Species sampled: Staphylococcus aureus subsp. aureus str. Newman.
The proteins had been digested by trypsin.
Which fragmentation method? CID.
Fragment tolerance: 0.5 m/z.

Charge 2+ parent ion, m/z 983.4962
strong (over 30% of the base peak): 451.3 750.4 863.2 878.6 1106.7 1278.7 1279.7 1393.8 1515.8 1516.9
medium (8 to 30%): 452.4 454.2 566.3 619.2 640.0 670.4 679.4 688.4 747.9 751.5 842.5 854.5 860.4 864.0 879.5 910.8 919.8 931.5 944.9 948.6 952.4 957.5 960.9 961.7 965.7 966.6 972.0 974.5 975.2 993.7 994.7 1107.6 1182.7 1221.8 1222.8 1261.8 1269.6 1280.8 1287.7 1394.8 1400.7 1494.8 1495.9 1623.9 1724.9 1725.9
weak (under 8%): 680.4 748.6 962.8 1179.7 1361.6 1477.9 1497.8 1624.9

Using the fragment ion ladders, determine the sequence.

The neutral mass of the precursor (m/z 983.4962, 2+) is 1964.978 Da.

From a start of water plus a proton (19.018), the y ions read from the C-terminal end:
y(n) 451.3: +432.3 = a stretch of undetermined residues
y(n) 566.3: +115.0 = D
y(n) 679.4: +113.1 = L/I
y(n) 750.4: +71.0 = A
y(n) 878.6: +128.2 = K/Q
y(n) 993.7: +115.1 = D
y(n) 1106.7: +113.0 = L/I
y(n) 1221.8: +115.1 = D
y(n) 1278.7: +56.9 = G
y(n) 1393.8: +115.1 = D
y(n) 1494.8: +101.0 = T
y(n) 1623.9: +129.1 = E
y(n) 1724.9: +101.0 = T
From the last y ion to the intact peptide (MH+): 241.1 = possibly K/Q + L/I (order not shown)

The b ions, taken from the N-terminus, build up from a proton (1.007):
b(n) 688.4: +687.4 = a stretch of undetermined residues
b(n) 860.4: +172.0 = possibly A + T, or D + G (order not shown)
b(n) 1287.7: +427.3 = a stretch of undetermined residues
b(n) 1400.7: +113.0 = L/I
b(n) 1515.8: +115.1 = D
Last b -> MH+ - H2O (whole peptide): 432.2 = a stretch of undetermined residues

Reading, N- to C-terminus: [241.1 Da]TETDGDLD(K/Q)ALD[432.3 Da] (unresolved stretches are given as masses). Each L may be isoleucine.

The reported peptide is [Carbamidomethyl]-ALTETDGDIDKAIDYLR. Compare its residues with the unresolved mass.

241.1 Da is [Carbamidomethyl]-AL, whose residues add up to 241.143.
432.3 Da is YLR, whose residues add up to 432.249.
Total: 1964.969 Da calculated, 1964.978 Da from the precursor.

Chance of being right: 0.85
Matched peaks:
451.3: y3
452.4: y3 isotope
454.2: b4-18
566.3: y4
640.0: y11^2+
670.4: b6-18
679.4: y5
680.4: y5 isotope
688.4: b6
747.9: y13^2+
750.4: y6
751.5: y6 isotope
842.5: b8-18
860.4: b8
863.2: y15^2+
878.6: y7
879.5: y7 isotope
919.8: y16^2+
974.5: precursor-18^2+
993.7: y8
994.7: y8 isotope
1106.7: y9
1107.6: y9 isotope
1221.8: y10
1269.6: b12-18
1278.7: y11
1279.7: y11 isotope
1287.7: b12
1393.8: y12
1394.8: y12 isotope
1400.7: b13
1477.9: y13-17
1494.8: y13
1495.9: y13 isotope
1497.8: b14-18
1515.8: b14
1516.9: b14 isotope
1623.9: y14
1624.9: y14 isotope
1724.9: y15
1725.9: y15 isotope